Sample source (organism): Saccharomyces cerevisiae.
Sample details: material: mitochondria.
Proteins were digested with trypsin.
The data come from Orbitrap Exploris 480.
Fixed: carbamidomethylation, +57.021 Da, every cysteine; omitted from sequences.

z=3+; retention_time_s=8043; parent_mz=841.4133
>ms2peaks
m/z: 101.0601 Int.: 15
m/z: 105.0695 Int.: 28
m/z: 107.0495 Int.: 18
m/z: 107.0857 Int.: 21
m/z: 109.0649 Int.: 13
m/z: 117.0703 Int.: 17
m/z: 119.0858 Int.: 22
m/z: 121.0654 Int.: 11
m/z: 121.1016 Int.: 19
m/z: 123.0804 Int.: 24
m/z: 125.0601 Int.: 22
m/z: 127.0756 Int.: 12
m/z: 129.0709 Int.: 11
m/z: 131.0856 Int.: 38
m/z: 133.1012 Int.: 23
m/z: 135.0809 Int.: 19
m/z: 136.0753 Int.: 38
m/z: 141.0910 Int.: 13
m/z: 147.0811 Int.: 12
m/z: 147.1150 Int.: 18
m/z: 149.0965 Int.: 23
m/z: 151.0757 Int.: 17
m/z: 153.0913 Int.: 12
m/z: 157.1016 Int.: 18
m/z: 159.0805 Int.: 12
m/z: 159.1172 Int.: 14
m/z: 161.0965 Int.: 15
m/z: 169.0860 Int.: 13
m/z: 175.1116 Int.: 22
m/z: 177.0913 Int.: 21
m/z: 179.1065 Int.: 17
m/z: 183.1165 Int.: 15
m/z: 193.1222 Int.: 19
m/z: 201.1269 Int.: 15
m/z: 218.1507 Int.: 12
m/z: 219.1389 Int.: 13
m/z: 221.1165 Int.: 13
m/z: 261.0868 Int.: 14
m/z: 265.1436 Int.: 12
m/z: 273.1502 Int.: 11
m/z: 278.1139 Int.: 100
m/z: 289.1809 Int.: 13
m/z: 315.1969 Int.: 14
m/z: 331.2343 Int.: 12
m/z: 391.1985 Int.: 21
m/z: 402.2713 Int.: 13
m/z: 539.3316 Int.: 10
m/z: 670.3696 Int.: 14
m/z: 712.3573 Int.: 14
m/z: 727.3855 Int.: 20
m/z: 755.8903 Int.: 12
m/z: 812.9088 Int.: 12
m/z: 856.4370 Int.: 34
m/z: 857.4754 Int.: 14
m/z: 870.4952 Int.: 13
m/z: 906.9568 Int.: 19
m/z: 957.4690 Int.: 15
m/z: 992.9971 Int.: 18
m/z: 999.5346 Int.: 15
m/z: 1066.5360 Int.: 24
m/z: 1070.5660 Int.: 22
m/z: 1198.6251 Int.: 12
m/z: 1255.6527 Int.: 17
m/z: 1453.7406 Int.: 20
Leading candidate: YNIFATTSGGGPTGQAESIMHAIAK
Match confidence: very strong
Precursor error: -3.6 ppm
Cleavages seen: 20 of 24
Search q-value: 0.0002
Protein match: Small ribosomal subunit protein uS9m (MRPS9, P38120)
Location: 209-233
Species: Saccharomyces cerevisiae
Neutral mass: 2521.218 Da
Peak annotations: 147.1150 -> y(1)+ | 218.1507 -> y(2)+ | 331.2343 -> y(3)+ | 402.2713 -> y(4)+ | 539.3316 -> y(5)+ | 670.3696 -> y(6)+ | 870.4952 -> y(8)+ | 999.5346 -> y(9)+ | 1070.5660 -> y(10)+ | 1198.6251 -> y(11)+ | 1255.6527 -> y(12)+ | 1453.7406 -> y(14)+ | 727.3855 -> y(14)++ | 755.8903 -> y(15)++ | 812.9088 -> y(17)++ | 856.4370 -> y(18)++ | 906.9568 -> y(19)++ | 957.4690 -> y(20)++ | 992.9971 -> y(21)++ | 1066.5360 -> y(22)++ | 278.1139 -> b(2)+ | 391.1985 -> b(3)+ | 201.1269 -> y(2)-NH3+ | 193.1222 -> y(4)-NH3++ | 261.0868 -> b(2)-NH3+ | 136.0753 -> imm. Y